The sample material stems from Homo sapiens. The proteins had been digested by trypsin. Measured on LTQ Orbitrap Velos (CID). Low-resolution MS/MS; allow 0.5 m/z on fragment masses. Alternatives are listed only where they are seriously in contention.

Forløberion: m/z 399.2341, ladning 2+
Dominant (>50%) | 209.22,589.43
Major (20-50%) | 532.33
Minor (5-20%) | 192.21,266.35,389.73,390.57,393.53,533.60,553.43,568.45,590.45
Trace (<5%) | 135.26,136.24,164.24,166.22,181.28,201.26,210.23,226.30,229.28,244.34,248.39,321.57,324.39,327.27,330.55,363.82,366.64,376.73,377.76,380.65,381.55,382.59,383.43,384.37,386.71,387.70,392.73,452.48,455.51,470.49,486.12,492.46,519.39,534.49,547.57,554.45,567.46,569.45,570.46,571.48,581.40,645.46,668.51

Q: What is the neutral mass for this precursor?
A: First m/z − 1.00728, then × 2: 796.454 Da.

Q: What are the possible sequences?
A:
  AHPPELK[+6.0201] (confidence 99%)

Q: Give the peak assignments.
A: 589.43 = y5 | 209.22 = b2 | 532.33 = b5 | 266.35 = y2 | 590.45 = y5 iso1 | 192.21 = b2-NH3 | 181.28 = a2 | 571.48 = y5-H2O | 136.24 = y1-NH3 | 363.82 = y6++

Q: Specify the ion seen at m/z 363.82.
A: The m/z 363.82 peak is y6++, meaning the last 6 residues (HPPELK), charge 2+.

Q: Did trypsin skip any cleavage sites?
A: Zero missed sites.